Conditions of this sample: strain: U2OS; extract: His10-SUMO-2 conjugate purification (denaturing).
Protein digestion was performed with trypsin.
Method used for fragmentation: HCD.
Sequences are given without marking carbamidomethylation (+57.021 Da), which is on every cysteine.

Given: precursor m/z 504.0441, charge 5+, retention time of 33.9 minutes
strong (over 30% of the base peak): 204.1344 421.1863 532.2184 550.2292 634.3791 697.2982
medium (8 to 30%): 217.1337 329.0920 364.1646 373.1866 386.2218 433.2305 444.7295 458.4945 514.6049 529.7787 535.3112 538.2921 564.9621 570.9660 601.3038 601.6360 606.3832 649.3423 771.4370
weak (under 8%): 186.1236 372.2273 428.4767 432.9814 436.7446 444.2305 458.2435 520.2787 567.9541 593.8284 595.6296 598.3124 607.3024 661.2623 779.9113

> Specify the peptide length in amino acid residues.
Residue count: 21.

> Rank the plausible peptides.
1. RHQLVHTGEKPFQCTFEGCGK, 0.99

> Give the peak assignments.
186.1236 → y2-18
204.1344 → y2
364.1646 → y3
373.1866 → internal PFQ
386.2218 → b6(2+)
421.1863 → y4
436.7446 → b7(2+)
520.2787 → b13(3+)
529.7787 → b9(2+)
532.2184 → y5-18
535.3112 → b4
550.2292 → y5
593.8284 → b10(2+)
606.3832 → a5
607.3024 → b15(3+)
634.3791 → b5
697.2982 → y6
771.4370 → b6
779.9113 → b13(2+)

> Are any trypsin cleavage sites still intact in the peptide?
Yes; the enzyme missed 1, after R1.

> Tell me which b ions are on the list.
b4, b5, b6, b7, b9, b10, b13 and b15.

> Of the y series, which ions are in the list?
y2, y3, y4, y5 and y6.

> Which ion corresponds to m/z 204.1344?
The signal at m/z 204.1344 corresponds to y2, namely the last 2 residues (GK), charge 1+.